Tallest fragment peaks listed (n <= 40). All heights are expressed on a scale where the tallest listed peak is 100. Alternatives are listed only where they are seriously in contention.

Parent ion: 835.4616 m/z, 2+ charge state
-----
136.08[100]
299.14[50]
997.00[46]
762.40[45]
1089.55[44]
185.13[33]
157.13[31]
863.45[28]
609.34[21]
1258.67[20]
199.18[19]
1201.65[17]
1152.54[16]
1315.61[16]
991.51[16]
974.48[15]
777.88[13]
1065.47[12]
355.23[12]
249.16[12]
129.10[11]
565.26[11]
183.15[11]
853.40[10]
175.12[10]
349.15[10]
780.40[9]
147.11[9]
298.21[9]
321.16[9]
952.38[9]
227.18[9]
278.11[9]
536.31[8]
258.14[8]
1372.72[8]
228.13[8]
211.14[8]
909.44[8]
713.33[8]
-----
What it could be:
#1 AILNGPIQTPEFLEK [likely, 70%]
#2 ALLNGPIQTPEFLEK [long shot, 25%]
Mass alone cannot separate the I and L versions.
Observed mass: 1668.909 Da
Ions assigned for the leading candidate:
mz,ion
129.10,y1-H2O
147.11,y1
157.13,a2
185.13,b2
258.14,y2-H2O
298.21,b3
536.31,y4
762.40,y6
863.45,y7
974.48,y8-NH3
991.51,y8
1201.65,y10
1258.67,y11
1372.72,y12

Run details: Taxonomy: Maribacter sp. MAR_2009_72. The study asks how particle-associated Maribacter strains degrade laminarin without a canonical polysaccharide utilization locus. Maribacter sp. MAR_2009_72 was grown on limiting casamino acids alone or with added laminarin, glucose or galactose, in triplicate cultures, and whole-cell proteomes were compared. The sample: strain: MAR_2009_72 (DSM 29384); material: cells; medium: HaHa_100V with 0.3 g/L casamino acids; treatment: galactose; dose: 2 g/L; time: harvest at OD600 0.25. Proteins were digested with trypsin. MS instrument: Q Exactive HF | fragmentation: HCD.